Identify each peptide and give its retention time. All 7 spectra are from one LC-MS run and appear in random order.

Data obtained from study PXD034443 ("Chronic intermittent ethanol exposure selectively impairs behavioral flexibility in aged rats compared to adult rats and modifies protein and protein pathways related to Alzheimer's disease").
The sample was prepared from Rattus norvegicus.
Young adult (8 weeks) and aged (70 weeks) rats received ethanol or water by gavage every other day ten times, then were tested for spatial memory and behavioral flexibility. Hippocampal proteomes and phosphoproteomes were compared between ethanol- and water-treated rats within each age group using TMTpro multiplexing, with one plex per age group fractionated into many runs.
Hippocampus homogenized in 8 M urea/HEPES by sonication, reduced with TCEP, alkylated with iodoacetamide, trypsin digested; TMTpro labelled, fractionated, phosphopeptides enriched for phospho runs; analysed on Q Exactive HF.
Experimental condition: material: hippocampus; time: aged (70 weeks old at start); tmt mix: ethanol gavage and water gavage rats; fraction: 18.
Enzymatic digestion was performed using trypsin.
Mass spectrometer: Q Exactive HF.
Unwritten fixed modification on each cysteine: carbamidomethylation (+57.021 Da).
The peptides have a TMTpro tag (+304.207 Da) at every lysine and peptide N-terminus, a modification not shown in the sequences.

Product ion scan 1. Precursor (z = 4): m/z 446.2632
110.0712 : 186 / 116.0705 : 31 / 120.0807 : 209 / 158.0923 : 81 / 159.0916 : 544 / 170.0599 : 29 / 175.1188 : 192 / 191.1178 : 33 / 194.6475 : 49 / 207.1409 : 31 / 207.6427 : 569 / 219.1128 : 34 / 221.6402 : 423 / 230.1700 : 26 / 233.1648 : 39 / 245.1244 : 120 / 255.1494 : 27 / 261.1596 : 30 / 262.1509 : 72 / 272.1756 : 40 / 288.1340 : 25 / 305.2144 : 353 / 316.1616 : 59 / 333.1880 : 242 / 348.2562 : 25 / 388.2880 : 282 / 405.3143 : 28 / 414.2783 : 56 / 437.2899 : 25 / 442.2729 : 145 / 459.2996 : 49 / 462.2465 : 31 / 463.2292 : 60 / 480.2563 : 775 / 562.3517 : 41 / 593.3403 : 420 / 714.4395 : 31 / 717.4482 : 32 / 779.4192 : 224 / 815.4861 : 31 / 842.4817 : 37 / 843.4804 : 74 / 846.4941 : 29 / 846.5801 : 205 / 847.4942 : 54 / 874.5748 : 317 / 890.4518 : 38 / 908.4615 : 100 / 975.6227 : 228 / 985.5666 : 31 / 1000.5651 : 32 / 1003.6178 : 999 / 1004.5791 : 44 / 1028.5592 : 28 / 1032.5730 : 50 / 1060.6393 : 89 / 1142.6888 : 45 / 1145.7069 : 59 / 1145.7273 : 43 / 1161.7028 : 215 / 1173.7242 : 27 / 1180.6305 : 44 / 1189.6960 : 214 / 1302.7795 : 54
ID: HKEWLFASR, 0.99
Fragment ions: {"immonium H": 110.0712, "immonium F": 120.0807, "y1-NH3": 158.0923, "immonium W": 159.0916, "y1": 175.1188, "internal FA-CO": 191.1178, "internal FA": 219.1128, "b1^2": 221.6402, "internal LF-CO": 233.1648, "y2-NH3": 245.1244, "internal LF": 261.1596, "y2": 262.1509, "cleaved tag": 305.2144, "y3-NH3": 316.1616, "y3": 333.1880, "a1": 414.2783, "b1": 442.2729, "y4-H2O": 462.2465, "y4-NH3": 463.2292, "y4": 480.2563, "internal KE": 562.3517, "y5": 593.3403, "y6": 779.4192, "a2": 846.5801, "b2": 874.5748, "y7-H2O": 890.4518, "y7": 908.4615, "a3": 975.6227, "b3": 1003.6178, "a4": 1161.7028, "b4": 1189.6960, "b5": 1302.7795}
Recorded at 43.9 min

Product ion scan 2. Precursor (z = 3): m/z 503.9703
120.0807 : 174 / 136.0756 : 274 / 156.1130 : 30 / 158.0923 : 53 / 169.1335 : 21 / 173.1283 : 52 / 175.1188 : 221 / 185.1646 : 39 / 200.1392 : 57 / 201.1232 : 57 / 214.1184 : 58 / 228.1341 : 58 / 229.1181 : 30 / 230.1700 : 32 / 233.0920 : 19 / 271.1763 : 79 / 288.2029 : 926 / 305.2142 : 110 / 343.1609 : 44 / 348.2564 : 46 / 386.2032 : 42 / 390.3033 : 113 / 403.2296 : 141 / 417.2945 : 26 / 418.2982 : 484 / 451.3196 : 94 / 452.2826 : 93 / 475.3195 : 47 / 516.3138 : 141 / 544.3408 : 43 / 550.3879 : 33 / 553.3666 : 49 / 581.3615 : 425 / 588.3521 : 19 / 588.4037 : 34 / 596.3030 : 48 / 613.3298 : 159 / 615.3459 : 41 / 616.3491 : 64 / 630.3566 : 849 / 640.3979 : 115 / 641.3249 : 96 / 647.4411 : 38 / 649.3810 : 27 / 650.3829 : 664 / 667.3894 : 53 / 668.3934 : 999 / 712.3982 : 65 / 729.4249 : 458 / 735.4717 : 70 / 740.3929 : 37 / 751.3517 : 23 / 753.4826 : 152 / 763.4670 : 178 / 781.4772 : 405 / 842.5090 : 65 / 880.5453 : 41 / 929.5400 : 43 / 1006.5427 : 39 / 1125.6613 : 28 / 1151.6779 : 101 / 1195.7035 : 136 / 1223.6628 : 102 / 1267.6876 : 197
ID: LYSLVNLDLR, 0.99
Fragment ions: {"immonium Y": 136.0756, "y1-NH3": 158.0923, "internal SL-CO": 173.1283, "y1": 175.1188, "internal NL-CO": 200.1392, "internal SL": 201.1232, "internal VN": 214.1184, "internal NL": 228.1341, "internal LD": 229.1181, "y2-NH3": 271.1763, "y2": 288.2029, "cleaved tag": 305.2142, "internal NLD": 343.1609, "y3-NH3": 386.2032, "a1": 390.3033, "y3": 403.2296, "b1": 418.2982, "y4": 516.3138, "a2": 553.3666, "b2": 581.3615, "y5-NH3": 613.3298, "y5": 630.3566, "a3": 640.3979, "b3-H2O": 650.3829, "b3": 668.3934, "y6-NH3": 712.3982, "y6": 729.4249, "a4": 753.4826, "b4-H2O": 763.4670, "b4": 781.4772, "y7": 842.5090, "b5": 880.5453, "y8": 929.5400}
Recorded at 91.0 min

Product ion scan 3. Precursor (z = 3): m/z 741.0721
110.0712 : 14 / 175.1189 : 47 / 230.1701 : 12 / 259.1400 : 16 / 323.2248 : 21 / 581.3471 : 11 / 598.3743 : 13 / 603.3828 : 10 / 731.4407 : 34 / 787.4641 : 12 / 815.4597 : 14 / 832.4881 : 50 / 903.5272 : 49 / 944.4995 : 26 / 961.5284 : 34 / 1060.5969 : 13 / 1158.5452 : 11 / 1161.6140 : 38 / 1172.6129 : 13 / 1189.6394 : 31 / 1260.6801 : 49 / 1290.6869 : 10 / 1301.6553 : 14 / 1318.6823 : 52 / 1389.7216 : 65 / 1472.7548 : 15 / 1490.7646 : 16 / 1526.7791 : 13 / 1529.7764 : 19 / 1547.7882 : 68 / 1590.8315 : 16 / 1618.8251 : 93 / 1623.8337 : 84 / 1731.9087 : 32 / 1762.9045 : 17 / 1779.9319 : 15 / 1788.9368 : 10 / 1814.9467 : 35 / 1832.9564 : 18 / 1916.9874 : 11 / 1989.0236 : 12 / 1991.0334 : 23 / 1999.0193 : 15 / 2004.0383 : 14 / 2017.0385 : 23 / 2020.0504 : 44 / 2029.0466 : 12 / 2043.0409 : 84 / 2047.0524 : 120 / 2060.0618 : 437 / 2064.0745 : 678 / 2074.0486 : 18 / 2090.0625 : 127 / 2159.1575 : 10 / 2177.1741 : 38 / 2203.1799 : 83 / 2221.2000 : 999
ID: HRPHEVEEATGALTLTR, 0.99
Fragment ions: {"immonium H": 110.0712, "y1": 175.1189, "y2-NH3": 259.1400, "b2-NH3": 581.3471, "b2": 598.3743, "y5": 603.3828, "y7": 731.4407, "b4-NH3": 815.4597, "b4": 832.4881, "y9": 903.5272, "b5-NH3": 944.4995, "b5": 961.5284, "b6": 1060.5969, "y11": 1161.6140, "b7-NH3": 1172.6129, "b7": 1189.6394, "y12": 1260.6801, "a8": 1290.6869, "b8-NH3": 1301.6553, "b8": 1318.6823, "b9": 1389.7216, "b10-H2O": 1472.7548, "b10": 1490.7646, "y14": 1526.7791, "b11-H2O": 1529.7764, "b11": 1547.7882, "a12": 1590.8315, "b12": 1618.8251, "y15": 1623.8337, "b13": 1731.9087, "y16-NH3": 1762.9045, "y16": 1779.9319, "b14-H2O": 1814.9467, "b14": 1832.9564, "precursor": 2221.2000}
Recorded at 32.0 min

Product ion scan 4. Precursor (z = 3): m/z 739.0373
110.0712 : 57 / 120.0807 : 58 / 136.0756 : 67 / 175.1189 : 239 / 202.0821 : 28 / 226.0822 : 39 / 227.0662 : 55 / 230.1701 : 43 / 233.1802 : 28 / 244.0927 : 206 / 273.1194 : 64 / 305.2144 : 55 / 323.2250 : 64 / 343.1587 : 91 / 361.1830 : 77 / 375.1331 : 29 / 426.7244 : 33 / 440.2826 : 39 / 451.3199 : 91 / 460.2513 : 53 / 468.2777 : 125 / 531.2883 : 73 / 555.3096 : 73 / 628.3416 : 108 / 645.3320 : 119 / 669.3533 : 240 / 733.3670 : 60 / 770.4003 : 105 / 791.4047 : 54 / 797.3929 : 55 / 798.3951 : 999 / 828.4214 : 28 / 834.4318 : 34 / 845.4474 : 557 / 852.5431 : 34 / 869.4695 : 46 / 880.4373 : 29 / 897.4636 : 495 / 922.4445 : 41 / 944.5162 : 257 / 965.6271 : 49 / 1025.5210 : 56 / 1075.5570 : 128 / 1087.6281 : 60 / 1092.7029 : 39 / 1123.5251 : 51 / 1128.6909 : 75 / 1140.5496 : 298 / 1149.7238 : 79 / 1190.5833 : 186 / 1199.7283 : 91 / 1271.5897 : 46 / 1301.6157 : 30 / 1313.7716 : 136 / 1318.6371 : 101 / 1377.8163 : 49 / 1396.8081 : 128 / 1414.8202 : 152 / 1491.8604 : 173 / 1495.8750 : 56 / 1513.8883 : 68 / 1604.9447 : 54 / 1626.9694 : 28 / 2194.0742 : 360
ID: YSNEVQDMVLSNAVADR, 0.99
Fragment ions: {"immonium Y": 136.0756, "y1": 175.1189, "internal SN": 202.0821, "internal NE-H2O": 226.0822, "internal NE": 244.0927, "y2-NH3": 273.1194, "cleaved tag": 305.2144, "internal NEV": 343.1587, "y3": 361.1830, "internal QDM": 375.1331, "a1": 440.2826, "y4": 460.2513, "b1": 468.2777, "y5": 531.2883, "b2": 555.3096, "y6": 645.3320, "b3": 669.3533, "precursor-NH3^3": 733.3670, "a4": 770.4003, "b4": 798.3951, "y8-NH3": 828.4214, "y8": 845.4474, "a5": 869.4695, "b5-NH3": 880.4373, "b5": 897.4636, "y9": 944.5162, "b6": 1025.5210, "y10": 1075.5570, "b7-NH3": 1123.5251, "b7": 1140.5496, "y11": 1190.5833, "b8": 1271.5897, "y12-NH3": 1301.6157, "y12": 1318.6371}
Recorded at 74.5 min

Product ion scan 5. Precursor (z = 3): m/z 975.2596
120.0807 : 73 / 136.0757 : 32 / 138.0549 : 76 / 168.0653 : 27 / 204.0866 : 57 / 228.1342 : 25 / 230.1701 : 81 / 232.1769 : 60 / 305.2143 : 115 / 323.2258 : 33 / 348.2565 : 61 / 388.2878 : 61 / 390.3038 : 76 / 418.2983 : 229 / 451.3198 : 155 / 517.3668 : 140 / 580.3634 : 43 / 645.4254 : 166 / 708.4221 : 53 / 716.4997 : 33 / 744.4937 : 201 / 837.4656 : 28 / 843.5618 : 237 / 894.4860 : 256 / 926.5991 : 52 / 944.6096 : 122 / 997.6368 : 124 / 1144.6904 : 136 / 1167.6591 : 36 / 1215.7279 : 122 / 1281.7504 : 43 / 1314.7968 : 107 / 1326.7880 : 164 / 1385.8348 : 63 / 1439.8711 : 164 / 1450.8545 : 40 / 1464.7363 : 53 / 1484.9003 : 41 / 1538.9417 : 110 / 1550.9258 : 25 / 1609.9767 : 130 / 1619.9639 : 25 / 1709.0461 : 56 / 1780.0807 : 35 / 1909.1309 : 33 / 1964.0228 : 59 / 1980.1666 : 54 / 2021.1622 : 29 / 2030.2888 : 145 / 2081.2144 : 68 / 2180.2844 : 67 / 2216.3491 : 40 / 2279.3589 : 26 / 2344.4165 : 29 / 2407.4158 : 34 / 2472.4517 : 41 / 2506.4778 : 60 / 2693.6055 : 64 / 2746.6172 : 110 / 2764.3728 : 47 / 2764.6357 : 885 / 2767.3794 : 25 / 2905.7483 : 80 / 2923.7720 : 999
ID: IVQVVTAEAVAVLKGEQEK, 0.99
Fragment ions: {"internal VQ": 228.1342, "cleaved tag": 305.2143, "a1": 390.3038, "b1": 418.2983, "y1": 451.3198, "b2": 517.3668, "y2": 580.3634, "b3": 645.4254, "y3": 708.4221, "a4": 716.4997, "b4": 744.4937, "y4": 837.4656, "b5": 843.5618, "y5": 894.4860, "b6-H2O": 926.5991, "b6": 944.6096, "b7-H2O": 997.6368, "b8": 1144.6904, "b9": 1215.7279, "b10": 1314.7968, "y6": 1326.7880, "b11": 1385.8348, "y7": 1439.8711, "b12": 1484.9003, "y8": 1538.9417, "y9": 1609.9767, "y10": 1709.0461, "y11": 1780.0807, "y12": 1909.1309, "y13": 1980.1666, "b14": 2030.2888, "y14": 2081.2144, "y15": 2180.2844, "b16": 2216.3491, "y16": 2279.3589, "b17": 2344.4165, "y17": 2407.4158, "y18": 2506.4778, "precursor": 2923.7720}
Recorded at 100.6 min

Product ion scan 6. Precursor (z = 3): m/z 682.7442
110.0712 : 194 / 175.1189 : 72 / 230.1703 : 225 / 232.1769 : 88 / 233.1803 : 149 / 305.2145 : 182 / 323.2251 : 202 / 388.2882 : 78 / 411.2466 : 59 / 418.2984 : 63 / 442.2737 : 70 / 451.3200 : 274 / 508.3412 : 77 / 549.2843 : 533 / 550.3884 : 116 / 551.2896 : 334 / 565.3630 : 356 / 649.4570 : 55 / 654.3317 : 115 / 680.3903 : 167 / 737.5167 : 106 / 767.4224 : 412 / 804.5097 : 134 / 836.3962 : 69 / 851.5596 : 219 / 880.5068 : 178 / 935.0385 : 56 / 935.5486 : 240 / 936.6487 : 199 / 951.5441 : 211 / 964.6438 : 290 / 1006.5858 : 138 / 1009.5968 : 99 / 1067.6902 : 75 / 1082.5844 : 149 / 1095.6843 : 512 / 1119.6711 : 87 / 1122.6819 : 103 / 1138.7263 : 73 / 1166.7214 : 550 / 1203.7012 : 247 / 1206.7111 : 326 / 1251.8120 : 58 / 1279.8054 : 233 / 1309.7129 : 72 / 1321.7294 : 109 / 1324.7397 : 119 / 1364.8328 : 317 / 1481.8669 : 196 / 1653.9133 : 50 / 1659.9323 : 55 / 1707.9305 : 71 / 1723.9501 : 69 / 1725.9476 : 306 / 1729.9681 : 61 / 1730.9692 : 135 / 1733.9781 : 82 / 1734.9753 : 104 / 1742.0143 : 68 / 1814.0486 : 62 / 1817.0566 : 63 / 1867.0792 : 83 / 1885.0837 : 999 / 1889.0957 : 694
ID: KNIMALSDGGK, 0.99
Fragment ions: {"cleaved tag": 305.2145, "y1": 451.3200, "y2": 508.3412, "y3": 565.3630, "y4": 680.3903, "b1": 737.5167, "y5": 767.4224, "b2": 851.5596, "y6": 880.5068, "a3": 936.6487, "y7": 951.5441, "b3": 964.6438, "a4": 1067.6902, "y8": 1082.5844, "b4": 1095.6843, "a5": 1138.7263, "b5": 1166.7214, "a6": 1251.8120, "b6": 1279.8054, "y10": 1309.7129, "b8": 1481.8669}
Recorded at 54.0 min

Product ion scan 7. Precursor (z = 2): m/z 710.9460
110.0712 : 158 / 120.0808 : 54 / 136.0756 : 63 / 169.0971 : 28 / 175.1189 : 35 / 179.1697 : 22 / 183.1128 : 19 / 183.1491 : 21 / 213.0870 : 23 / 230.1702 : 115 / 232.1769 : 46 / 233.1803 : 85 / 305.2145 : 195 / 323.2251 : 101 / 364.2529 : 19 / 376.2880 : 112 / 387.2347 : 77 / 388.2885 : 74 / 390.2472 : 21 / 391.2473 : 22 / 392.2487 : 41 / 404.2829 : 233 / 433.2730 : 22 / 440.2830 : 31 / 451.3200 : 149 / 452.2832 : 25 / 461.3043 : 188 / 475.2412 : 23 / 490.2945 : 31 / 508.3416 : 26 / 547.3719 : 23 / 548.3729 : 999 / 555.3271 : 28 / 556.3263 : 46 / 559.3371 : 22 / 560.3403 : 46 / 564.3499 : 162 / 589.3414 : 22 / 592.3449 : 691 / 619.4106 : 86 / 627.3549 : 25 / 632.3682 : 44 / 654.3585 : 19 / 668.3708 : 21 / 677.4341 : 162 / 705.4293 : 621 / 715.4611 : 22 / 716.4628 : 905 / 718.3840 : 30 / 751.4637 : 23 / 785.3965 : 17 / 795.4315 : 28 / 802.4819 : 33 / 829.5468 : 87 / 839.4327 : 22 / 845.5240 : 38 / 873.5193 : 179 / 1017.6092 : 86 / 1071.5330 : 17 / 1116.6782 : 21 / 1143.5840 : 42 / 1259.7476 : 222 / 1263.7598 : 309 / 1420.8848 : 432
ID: VGMIPAPK, 0.99
Fragment ions: {"internal PA": 169.0971, "cleaved tag": 305.2145, "a1": 376.2880, "b1": 404.2829, "y1": 451.3200, "b2": 461.3043, "y2": 548.3729, "a3": 564.3499, "b3": 592.3449, "y3": 619.4106, "a4": 677.4341, "b4": 705.4293, "y4": 716.4628, "b5": 802.4819, "y5": 829.5468, "a6": 845.5240, "b6": 873.5193, "y7": 1017.6092, "precursor": 1420.8848}
Recorded at 63.0 min